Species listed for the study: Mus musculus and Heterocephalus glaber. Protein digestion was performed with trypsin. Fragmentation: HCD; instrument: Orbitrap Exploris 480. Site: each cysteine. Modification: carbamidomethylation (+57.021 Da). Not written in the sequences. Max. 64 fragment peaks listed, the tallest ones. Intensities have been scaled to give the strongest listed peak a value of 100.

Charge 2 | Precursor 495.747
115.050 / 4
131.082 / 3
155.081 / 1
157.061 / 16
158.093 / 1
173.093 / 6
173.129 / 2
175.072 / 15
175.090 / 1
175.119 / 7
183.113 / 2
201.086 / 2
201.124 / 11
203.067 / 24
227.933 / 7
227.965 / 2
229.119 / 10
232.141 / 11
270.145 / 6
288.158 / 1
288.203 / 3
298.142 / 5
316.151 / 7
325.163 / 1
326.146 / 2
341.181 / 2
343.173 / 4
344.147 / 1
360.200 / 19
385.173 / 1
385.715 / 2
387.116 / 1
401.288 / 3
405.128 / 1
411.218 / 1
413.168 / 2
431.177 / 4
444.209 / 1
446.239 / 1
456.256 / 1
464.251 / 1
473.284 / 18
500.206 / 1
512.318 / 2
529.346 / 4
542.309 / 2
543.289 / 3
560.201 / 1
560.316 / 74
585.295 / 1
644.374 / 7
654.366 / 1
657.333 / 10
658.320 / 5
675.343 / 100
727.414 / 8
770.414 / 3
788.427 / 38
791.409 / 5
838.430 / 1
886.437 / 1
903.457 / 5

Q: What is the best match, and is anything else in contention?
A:
1. SDLDSLQGR (0.99)

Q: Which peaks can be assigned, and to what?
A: [(175.119, "y1"), (232.141, "y2"), (360.200, "y3"), (473.284, "y4"), (560.316, "y5"), (675.343, "y6"), (788.427, "y7"), (903.457, "y8"), (203.067, "b2"), (316.151, "b3"), (431.177, "b4"), (158.093, "y1-17"), (343.173, "y3-17"), (456.256, "y4-17"), (542.309, "y5-18"), (543.289, "y5-17"), (657.333, "y6-18"), (658.320, "y6-17"), (770.414, "y7-18"), (385.715, "y7-18^2"), (298.142, "b3-18"), (413.168, "b4-18"), (175.072, "a2"), (288.158, "a3"), (173.129, "int SL-28"), (183.113, "int SL-18"), (201.124, "int SL"), (229.119, "int DL"), (344.147, "int DLD"), (444.209, "int DSLQ")]
Likely also present: AEM[Oxidation]DQILR (2+, m/z 496.25): b2 201.086, y2 288.203, y3 401.288, y4 529.346, y5 644.374, y6 791.409